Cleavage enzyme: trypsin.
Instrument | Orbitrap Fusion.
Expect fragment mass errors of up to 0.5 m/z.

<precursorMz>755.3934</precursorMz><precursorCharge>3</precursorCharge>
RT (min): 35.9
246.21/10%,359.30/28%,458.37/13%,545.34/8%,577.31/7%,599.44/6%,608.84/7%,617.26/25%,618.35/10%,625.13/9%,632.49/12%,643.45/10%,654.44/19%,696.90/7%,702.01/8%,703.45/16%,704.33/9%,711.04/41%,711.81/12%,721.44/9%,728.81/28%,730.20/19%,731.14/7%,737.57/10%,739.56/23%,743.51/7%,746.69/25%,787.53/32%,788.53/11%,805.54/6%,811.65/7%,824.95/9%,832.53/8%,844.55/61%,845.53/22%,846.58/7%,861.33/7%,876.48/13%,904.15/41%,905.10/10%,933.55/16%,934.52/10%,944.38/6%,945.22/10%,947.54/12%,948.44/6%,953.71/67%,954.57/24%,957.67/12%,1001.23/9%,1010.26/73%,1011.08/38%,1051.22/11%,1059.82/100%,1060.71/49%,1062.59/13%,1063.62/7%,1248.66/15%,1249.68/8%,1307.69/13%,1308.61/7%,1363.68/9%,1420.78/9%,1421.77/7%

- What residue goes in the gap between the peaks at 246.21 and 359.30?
  The peaks are 113.09 apart, matching leucine or isoleucine (L/I) with residue mass 113.08.

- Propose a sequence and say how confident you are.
    GIAM(ox)EVSTAASC(cam)LIGGSNAVIVK	very strong, 99%

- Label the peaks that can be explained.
  1059.82 [b22++] | 1010.26 [b21++] | 953.71 [b20++] | 844.55 [y9] | 711.04 [b14++] | 904.15 [b19++] | 787.53 [y8] | 359.30 [y3] | 617.26 [b6] | 739.56 [b15++] | 845.53 [y9 isotope] | 654.44 [b13++] | 876.48 [b9] | 458.37 [y4] | 1307.69 [b13] | 957.67 [y10] | 947.54 [b10] | 788.53 [y8 isotope] | 643.45 [y6] | 618.35 [b6 isotope] | 246.21 [y2] | 1001.23 [b21-H2O++] | 1420.78 [b14] | 721.44 [y15-H2O++] | 702.01 [b14-H2O++] | 1421.77 [b14 isotope] | 811.65 [b17++] | 1308.61 [b13 isotope] | 948.44 [b10 isotope] | 599.44 [b6-H2O] | 805.54 [b8]

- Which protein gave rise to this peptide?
  Acetyl-CoA decarbonylase/synthase complex subunit delta (acsD, A0AAC9QTQ6), residues 272 to 294.

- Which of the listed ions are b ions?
  b6, b8, b9, b10, b13, b14, b15, b17, b19, b20, b21 and b22.

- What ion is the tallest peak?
  m/z 1059.82 is assigned as b22++, that is, the first 22 residues (GIAMEVSTAASCLIGGSNAVIV), charge 2+.

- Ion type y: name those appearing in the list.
  y2, y3, y4, y6, y8, y9 and y10.